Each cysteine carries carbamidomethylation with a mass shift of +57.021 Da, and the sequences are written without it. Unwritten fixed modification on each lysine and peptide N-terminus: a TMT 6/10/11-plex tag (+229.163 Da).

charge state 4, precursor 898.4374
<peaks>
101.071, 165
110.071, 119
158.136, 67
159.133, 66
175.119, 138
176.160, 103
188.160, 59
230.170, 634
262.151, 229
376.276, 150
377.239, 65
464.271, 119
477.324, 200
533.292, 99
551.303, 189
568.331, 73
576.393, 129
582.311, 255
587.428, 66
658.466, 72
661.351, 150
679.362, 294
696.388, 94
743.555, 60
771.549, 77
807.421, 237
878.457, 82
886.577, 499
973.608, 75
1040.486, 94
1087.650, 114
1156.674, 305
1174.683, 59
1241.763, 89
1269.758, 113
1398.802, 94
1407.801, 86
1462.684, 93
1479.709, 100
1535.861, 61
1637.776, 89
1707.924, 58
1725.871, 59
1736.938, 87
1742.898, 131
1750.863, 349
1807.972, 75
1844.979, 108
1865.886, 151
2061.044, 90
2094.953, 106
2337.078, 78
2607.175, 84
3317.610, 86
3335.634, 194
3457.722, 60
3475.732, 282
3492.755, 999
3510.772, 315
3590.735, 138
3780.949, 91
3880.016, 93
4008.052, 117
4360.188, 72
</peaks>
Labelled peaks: 175.119: y1, 262.151: y2, 1040.486: y9, 1479.709: y13, 1637.776: y15, 1750.863: y16, 1865.886: y17, 2094.953: y19, 2337.078: y21, 587.428: b1, 658.466: b2, 771.549: b3, 886.577: b4, 973.608: b5, 1087.650: b6, 1462.684: y13-NH3, 2607.175: y24-H3PO4, 1156.674: b7-H3PO4, 1269.758: b8-H3PO4, 1398.802: b9-H3PO4, 1742.898: b12-H3PO4, 743.555: a3, 3590.735: prec, 110.071: immonium H, 230.170: cleaved tag
Rank 1: KALDSNS[Phospho]LENDDLSAPGREPGHFNPESR (prob. 0.99)
Molecular formula: C143[13C]8H239N42[15N]2O55P
Monoisotopic mass: 3589.7204 Da
Precursor error: +0.0 ppm
Bonds covered: 15 of 27
Organism: Homo sapiens
Residues whose order the peaks leave open: L8-E9, N10-D11, S14-A15, P16-E19, P20-E26

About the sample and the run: Sampled organism(s): Homo sapiens. Conditions of this sample: strain: SPC2 induced pluripotent stem cell line; material: iPSC-derived alveolar epithelial type 2 cells; time: day 113 of differentiation; medium: CK+DCI medium, 3D Matrigel alveolospheres. The protease here was trypsin. Which instrument? Q Exactive HF-X. Multiply charged fragments may be listed at their singly charged m/z, since the data were charge-deconvoluted.